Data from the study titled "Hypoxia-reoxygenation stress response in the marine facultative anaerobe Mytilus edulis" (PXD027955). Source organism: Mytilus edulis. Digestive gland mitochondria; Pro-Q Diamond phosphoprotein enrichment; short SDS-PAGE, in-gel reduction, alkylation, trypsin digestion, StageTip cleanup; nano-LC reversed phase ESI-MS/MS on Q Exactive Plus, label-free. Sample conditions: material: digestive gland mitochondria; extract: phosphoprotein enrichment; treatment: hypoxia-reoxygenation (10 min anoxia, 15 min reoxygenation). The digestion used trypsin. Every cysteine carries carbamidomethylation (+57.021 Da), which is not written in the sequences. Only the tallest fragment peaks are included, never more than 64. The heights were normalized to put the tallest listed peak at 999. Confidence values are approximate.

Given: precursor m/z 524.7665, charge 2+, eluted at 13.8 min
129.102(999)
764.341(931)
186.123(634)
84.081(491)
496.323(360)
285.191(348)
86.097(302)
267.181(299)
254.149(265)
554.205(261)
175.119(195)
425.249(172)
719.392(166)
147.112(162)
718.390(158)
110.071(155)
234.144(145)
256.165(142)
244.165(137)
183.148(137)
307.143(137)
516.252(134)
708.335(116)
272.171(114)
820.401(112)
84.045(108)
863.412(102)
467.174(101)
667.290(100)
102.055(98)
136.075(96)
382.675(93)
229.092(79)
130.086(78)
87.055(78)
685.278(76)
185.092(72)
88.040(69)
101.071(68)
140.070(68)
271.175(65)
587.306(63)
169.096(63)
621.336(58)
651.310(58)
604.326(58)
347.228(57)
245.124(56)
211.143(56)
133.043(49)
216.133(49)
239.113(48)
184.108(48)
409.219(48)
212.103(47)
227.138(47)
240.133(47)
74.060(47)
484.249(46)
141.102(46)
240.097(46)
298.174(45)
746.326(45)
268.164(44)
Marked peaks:
| m/z | ion |
|---|---|
| 147.112 | y1 +K |
| 307.143 | y2 +C |
| 467.174 | y3 +C |
| 554.205 | y4 +S |
| 667.290 | y5 +L |
| 764.341 | y6 +P |
| 382.675 | y6++ |
| 863.412 | y7 +V |
| 186.123 | b2 +GK |
| 285.191 | b3 +V |
| 129.102 | y1-H2O |
| 130.086 | y1-NH3 |
| 746.326 | y6-H2O |
| 169.096 | b2-NH3 |
| 267.181 | b3-H2O |
| 268.164 | b3-NH3 |
| 516.252 | p-NH3++ |
| 298.174 | PLS internal |
| 84.081 | immonium K-NH3 |
| 86.097 | immonium L/I |
| 133.043 | immonium C(cam) |
Peptide call: GKVPLSCCK
Match confidence: very high
Other candidates: none found
Calculated mass: 1047.5205 Da
Error: -2.0 ppm
Matched intensity: 56%
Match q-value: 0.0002
From protein: Tetraspanin (MEDL_24028, A0A8S3RYR7)
Protein positions: 186-194
Protein's organism: Mytilus edulis
Observed mass: 1047.518 Da
Order taken from the database: G1-K2